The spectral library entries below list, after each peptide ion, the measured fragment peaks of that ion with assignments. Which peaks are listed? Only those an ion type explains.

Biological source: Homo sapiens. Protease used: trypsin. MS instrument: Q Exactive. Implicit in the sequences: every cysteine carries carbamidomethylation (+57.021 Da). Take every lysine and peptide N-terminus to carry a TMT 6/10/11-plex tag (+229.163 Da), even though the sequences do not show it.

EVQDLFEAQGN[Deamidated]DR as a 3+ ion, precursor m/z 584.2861
pic 120.0808 / 70 F immonium
pic 158.0922 / 8 y1-NH3
pic 175.1188 / 47 y1
pic 229.1181 / 14 internal DL
pic 230.1702 / 21 intact tag
pic 249.1231 / 6 internal FE-CO
pic 273.1199 / 4 y2-NH3
pic 277.1186 / 5 internal FE
pic 290.1456 / 55 y2
pic 331.2172 / 6 a1
pic 359.2131 / 23 b1
pic 405.1707 / 5 y3
pic 458.2817 / 19 b2
pic 462.1942 / 5 y4
pic 586.3394 / 11 b3
pic 661.2884 / 12 y6
pic 701.3661 / 100 b4
pic 814.4473 / 23 b5
Chance of being right: 99%

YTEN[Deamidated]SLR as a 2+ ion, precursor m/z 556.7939
pic 112.0870 / 13 R-NH3 immonium
pic 136.0757 / 24 Y immonium
pic 158.0925 / 30 y1-NH3
pic 173.1286 / 23 internal SL-CO
pic 175.1190 / 95 y1
pic 201.1234 / 8 internal SL
pic 230.1703 / 94 intact tag
pic 231.0975 / 5 internal TE
pic 271.1765 / 8 y2-NH3
pic 288.2024 / 6 y2
pic 357.2245 / 6 y3-H2O
pic 358.2088 / 8 y3-NH3
pic 365.2393 / 13 a1
pic 375.2351 / 100 y3
pic 393.2333 / 20 b1
pic 472.2521 / 5 y4-H2O
pic 473.2366 / 7 y4-NH3
pic 476.2705 / 4 b2-H2O
pic 490.2633 / 19 y4
pic 494.2799 / 9 b2
pic 595.3292 / 6 a3
pic 619.3088 / 4 y5
pic 623.3242 / 21 b3
pic 720.3521 / 6 y6
pic 738.3509 / 41 b4
pic 797.3889 / 5 a5
pic 807.3738 / 8 b5-H2O
pic 825.3834 / 21 b5
Chance of being right: 99%

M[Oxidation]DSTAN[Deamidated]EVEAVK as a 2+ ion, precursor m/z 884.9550
pic 230.1695 / 100 intact tag
pic 376.2745 / 74 y1
pic 428.2331 / 56 b2-CH4SO
pic 475.3429 / 25 y2
pic 492.2320 / 6 b2
pic 515.2640 / 18 b3-CH4SO
pic 546.3798 / 41 y3
pic 616.3111 / 26 b4-CH4SO
pic 675.4208 / 22 y4
pic 680.3107 / 5 b4
pic 687.3489 / 25 b5-CH4SO
pic 751.3477 / 6 b5
pic 774.4908 / 20 y5
pic 802.3748 / 74 b6-CH4SO
pic 852.9534 / 71 prec-CH4SO²⁺
pic 866.3773 / 5 b6
pic 903.5302 / 50 y6
pic 931.4177 / 27 b7-CH4SO
pic 1001.5331 / 5 y7-NH3
pic 1018.5587 / 25 y7
pic 1030.4813 / 11 b8-CH4SO
pic 1089.5956 / 17 y8
pic 1159.5282 / 18 b9-CH4SO
pic 1190.6461 / 7 y9
pic 1230.5645 / 16 b10-CH4SO
pic 1277.6770 / 8 y10
pic 1329.6324 / 8 b11-CH4SO
Chance of being right: 99%